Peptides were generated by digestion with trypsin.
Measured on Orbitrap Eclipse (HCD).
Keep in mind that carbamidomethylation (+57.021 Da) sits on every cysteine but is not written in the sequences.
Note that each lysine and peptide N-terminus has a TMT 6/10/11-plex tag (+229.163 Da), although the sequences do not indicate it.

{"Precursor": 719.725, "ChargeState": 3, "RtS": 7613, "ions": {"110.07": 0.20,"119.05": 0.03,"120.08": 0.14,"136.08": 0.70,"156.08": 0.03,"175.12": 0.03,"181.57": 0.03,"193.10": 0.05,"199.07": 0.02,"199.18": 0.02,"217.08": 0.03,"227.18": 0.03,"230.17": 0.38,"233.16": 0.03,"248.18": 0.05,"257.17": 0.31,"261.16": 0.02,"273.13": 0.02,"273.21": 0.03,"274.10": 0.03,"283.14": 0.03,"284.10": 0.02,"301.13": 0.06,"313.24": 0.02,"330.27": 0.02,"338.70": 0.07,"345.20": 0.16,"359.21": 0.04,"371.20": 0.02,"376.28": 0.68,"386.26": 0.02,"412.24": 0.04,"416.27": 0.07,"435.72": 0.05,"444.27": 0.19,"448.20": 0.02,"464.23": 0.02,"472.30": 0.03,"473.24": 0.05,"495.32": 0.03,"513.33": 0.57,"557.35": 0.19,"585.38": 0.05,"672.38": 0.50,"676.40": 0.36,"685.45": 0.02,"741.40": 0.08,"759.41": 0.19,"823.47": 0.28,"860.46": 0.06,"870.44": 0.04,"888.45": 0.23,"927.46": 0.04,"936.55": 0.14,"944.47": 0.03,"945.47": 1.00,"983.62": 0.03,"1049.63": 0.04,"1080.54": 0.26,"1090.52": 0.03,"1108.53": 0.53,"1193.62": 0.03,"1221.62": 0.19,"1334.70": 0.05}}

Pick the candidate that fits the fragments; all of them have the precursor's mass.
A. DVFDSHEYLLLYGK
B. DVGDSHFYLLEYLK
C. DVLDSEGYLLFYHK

Option C, DVLDSEGYLLFYHK. How many b and y ions does each candidate match? 3 for A, 3 for B and 19 for C.

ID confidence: very strong
Fragment ions:
immonium H: 110.07
immonium F: 120.08
immonium Y: 136.08
SE-H2O internal: 199.07
LL-CO internal: 199.18
SE internal: 217.08
LL internal: 227.18
whole tag: 230.17
LF-CO internal: 233.16
y2++: 257.17
LF internal: 261.16
YH-CO internal: 273.13
SEG internal: 274.10
YH internal: 301.13
y3++: 338.70
b1+: 345.20
y1+: 376.28
y4++: 412.24
a2+: 416.27
b2+: 444.27
FYH internal: 448.20
y2-H2O+: 495.32
y2+: 513.33
b3+: 557.35
b4+: 672.38
y3+: 676.40
b5-H2O+: 741.40
b5+: 759.41
y4+: 823.47
a6+: 860.46
b6-H2O+: 870.44
b6+: 888.45
b7-H2O+: 927.46
y5+: 936.55
b7+: 945.47
y6+: 1049.63
a8+: 1080.54
b8-H2O+: 1090.52
b8+: 1108.53
a9+: 1193.62
b9+: 1221.62
b10+: 1334.70